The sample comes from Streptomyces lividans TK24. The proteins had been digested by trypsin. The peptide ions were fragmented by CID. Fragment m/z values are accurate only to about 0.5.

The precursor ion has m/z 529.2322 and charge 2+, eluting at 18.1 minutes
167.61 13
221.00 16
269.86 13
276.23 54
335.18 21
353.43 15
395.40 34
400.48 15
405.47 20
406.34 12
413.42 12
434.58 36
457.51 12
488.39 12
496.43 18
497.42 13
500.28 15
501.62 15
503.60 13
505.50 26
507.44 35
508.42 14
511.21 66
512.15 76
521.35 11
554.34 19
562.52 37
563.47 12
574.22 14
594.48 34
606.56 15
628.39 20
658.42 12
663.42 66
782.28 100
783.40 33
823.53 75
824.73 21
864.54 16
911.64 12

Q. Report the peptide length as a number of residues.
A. It has 9 residues.

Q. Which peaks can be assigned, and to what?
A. y3 at 434.58, y4 at 505.50, y5 at 562.52, y6 at 663.42, y7 at 823.53, b3 at 395.40, b4 at 496.43, y5 M+1 at 563.47

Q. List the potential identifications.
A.
1. SFC[+57.0215]TGAVC[+57.0215]R (secure)

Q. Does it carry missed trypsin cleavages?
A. No, none.

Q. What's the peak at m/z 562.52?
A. The peak at m/z 562.52 belongs to y5, i.e. the last 5 residues (GAVCR), charge 1+.

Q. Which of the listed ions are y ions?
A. y3, y4, y5, y6 and y7.

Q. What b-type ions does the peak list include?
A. b3 and b4.